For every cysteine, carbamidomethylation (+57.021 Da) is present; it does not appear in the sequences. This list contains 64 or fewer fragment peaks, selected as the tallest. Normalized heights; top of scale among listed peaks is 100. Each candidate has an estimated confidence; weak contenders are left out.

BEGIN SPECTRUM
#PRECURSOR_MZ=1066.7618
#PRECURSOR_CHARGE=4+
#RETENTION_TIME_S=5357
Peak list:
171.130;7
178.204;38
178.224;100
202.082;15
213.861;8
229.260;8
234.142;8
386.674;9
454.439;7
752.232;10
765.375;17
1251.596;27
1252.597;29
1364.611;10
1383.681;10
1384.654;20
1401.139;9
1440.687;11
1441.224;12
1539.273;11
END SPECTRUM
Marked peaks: 1252.60 y_10-NH3 | 1251.60 y_21(2+) | 765.38 y_7 | 202.08 b_2 | 1383.68 y_23(2+) | 234.14 y_2
Ranked matches: {"SNVVDDMVQSNPVLYTPGEEPDHCVVIK(gg)YVPYVGDSK": "60%"}
Measured neutral mass: 4263.018 Da

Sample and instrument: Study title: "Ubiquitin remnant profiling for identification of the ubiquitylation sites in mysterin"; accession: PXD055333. The sample under study is from Homo sapiens. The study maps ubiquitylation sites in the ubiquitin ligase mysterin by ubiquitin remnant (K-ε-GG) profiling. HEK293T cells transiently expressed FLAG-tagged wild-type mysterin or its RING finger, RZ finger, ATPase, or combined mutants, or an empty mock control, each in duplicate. Experimental condition: strain: HEK293T; material: cells; genotype: mysterin RZ finger mutant (H4509A) overexpression; extract: K-ε-GG ubiquitin remnant peptide enrichment. The enzyme used for digestion was trypsin. Fragment spectra were generated by HCD and measured on Orbitrap Fusion Lumos.